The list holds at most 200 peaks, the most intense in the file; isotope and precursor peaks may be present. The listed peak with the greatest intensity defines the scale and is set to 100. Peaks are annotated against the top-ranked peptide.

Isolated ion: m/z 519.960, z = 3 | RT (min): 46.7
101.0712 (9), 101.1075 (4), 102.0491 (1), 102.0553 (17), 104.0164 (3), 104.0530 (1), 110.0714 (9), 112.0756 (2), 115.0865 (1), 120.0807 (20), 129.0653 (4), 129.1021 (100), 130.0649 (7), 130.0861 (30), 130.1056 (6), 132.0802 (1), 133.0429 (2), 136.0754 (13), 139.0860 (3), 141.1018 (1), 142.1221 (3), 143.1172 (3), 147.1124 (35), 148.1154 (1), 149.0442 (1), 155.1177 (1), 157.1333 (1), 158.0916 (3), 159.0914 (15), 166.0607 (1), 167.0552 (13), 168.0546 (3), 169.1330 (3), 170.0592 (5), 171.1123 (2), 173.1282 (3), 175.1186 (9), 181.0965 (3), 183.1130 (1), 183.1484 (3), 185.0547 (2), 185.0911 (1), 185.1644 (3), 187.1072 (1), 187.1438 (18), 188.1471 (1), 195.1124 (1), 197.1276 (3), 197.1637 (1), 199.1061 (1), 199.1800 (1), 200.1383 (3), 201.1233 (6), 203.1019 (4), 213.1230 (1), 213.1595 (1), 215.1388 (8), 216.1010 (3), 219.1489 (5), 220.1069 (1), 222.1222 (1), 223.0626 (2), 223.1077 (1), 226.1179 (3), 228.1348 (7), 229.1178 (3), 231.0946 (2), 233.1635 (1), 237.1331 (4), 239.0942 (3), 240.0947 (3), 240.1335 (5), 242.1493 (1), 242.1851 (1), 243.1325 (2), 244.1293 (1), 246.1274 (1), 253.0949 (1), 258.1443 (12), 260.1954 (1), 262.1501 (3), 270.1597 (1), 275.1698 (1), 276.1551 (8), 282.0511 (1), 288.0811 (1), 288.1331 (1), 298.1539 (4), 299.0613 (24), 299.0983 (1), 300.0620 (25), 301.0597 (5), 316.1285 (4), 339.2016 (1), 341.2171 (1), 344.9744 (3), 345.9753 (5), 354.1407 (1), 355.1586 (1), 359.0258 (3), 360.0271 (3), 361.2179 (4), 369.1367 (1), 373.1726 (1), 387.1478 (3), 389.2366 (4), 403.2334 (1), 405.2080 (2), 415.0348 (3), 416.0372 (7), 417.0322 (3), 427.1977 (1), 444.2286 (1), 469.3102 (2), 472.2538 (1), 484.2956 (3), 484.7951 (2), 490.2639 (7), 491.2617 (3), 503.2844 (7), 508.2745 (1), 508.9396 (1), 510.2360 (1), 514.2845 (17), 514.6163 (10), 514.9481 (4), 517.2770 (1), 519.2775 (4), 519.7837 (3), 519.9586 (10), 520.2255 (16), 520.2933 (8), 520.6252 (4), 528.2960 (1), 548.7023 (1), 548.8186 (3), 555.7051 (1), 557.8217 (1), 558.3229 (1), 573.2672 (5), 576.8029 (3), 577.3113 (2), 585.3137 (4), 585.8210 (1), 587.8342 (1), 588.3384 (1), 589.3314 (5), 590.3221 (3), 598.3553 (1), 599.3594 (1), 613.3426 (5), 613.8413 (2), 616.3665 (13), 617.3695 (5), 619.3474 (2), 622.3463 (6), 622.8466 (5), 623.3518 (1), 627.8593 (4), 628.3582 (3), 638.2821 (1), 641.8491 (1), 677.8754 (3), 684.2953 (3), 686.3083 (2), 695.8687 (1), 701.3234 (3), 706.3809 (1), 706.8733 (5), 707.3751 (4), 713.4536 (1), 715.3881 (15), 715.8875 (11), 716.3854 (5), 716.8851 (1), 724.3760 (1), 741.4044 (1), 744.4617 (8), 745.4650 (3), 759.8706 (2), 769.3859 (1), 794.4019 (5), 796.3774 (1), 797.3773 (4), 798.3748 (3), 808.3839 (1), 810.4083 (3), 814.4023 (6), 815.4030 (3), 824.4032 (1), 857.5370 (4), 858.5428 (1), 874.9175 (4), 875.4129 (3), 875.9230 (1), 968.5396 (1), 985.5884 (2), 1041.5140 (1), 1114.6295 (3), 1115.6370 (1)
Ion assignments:
147.11: y1
276.16: y2
389.24: y3
503.28: y4
616.37: y5
744.46: y6
857.54: y7
985.59: y8
1114.63: y9
557.82: y9++
622.35: y10++
715.39: y11++
158.09: b2++
444.23: b3
573.27: b4
701.32: b5
814.40: b6
528.30: b8++
585.31: b9++
641.85: b10++
706.38: b11++
129.10: y1-H2O
130.09: y1-NH3
258.14: y2-H2O
598.36: y5-H2O
484.30: y8-H2O++
548.82: y9-H2O++
613.34: y10-H2O++
706.87: y11-NH3++
298.15: b2-NH3
427.20: b3-NH3
684.30: b5-NH3
797.38: b6-NH3
576.80: b9-NH3++
101.11: a1
514.28: precursor-NH3+++
519.96: precursor+++
341.22: internal LNI
369.14: internal EEQ-H2O
387.15: internal EEQ
469.31: internal LKLN
101.07: immonium Q
102.06: immonium E
159.09: immonium W
130.11: y1-H2O 13C
148.12: y1 13C
484.80: y8-H2O++ 13C
514.62: precursor-NH3+++ 13C
514.95: precursor-NH3+++ 13C2
520.29: precursor+++ 13C
520.63: precursor+++ 13C2
558.32: y9++ 13C
585.82: b9++ 13C
613.84: y10-H2O++ 13C
617.37: y5 13C
622.85: y10++ 13C
623.35: y10++ 13C2
707.38: y11-NH3++ 13C
715.89: y11++ 13C
716.39: y11++ 13C2
716.89: y11++ 13C3
745.47: y6 13C
798.37: b6-NH3 13C
815.40: b6 13C
858.54: y7 13C
1115.64: y9 13C
Rank 1: KWEEQLKLNIEK
How sure: 99%
Could also be: nothing close
Matched intensity: 52%
Protein match: Cilia- and flagella- associated protein 210 (CFAP210, Q0VFZ6)
Neutral mass: 1556.858 Da
Residues whose order the peaks leave open: none

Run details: Taxonomy: Homo sapiens. Experimental condition: material: ejaculated spermatozoa. Digestion enzyme: trypsin. Ions fragmented via HCD.